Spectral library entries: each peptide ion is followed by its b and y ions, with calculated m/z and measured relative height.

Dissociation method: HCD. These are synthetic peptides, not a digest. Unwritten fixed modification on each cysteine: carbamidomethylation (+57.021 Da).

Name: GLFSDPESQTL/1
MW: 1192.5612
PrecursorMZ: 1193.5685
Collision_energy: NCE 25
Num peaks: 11
318.181 3 b3
448.240 4 y4
520.240 7 b5
674.336 100 y6
746.336 23 b7
789.362 12 y7
833.368 23 b8
876.395 7 y8
961.426 40 b9
1023.463 11 y9
1062.474 38 b10

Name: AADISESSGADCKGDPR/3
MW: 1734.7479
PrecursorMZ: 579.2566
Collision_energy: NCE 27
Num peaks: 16
143.081 12 b2
175.119 1 y1
258.108 31 b3
272.172 100 y2
371.193 4 b4
458.225 2 b5
488.219 1 y9(2+)
531.735 2 y10(2+)
575.251 8 y11(2+)
639.773 8 y12(2+)
683.289 43 y13(2+)
732.346 2 y6
739.831 9 y14(2+)
797.344 21 y15(2+)
832.863 2 y16(2+)
975.431 1 y9

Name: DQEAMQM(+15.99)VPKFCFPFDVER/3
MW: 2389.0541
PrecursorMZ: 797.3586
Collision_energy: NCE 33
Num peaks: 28
175.119 19 y1
244.093 100 b2
304.162 6 y2
373.135 48 b3
381.693 11 y6(2+)
403.230 37 y3
444.173 21 b4
518.257 8 y4
575.213 4 b5
665.325 10 y5
672.824 13 y10(2+)
703.272 1 b6
721.350 71 y11(2+)
762.378 68 y6
770.884 17 y12(2+)
844.402 13 y13(2+)
850.307 4 b7
908.431 10 y14(2+)
909.446 32 y7
949.375 1 b8
973.952 23 y15(2+)
1009.470 22 y16(2+)
1069.477 28 y8
1073.992 21 y17(2+)
1216.546 34 y9
1344.641 6 y10
1441.693 66 y11
1540.762 4 y12

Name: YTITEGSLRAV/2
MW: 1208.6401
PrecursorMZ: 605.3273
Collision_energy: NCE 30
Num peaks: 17
118.086 2 y1
189.123 2 y2
265.118 38 b2
345.224 4 y3
378.202 2 b3
416.730 3 y8(2+)
458.309 3 y4
473.272 4 y9(2+)
479.250 6 b4
545.341 8 y5
546.788 2 b10(2+)
602.362 53 y6
731.405 43 y7
832.452 100 y8
945.536 47 y9
1021.531 2 b9
1046.584 11 y10

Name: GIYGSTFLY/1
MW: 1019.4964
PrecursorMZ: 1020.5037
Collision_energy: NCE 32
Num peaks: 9
171.113 23 b2
182.081 13 y1
295.165 100 y2
334.176 60 b3
391.198 56 b4
579.277 23 b6
726.346 17 b7
839.430 5 b8
850.398 3 y7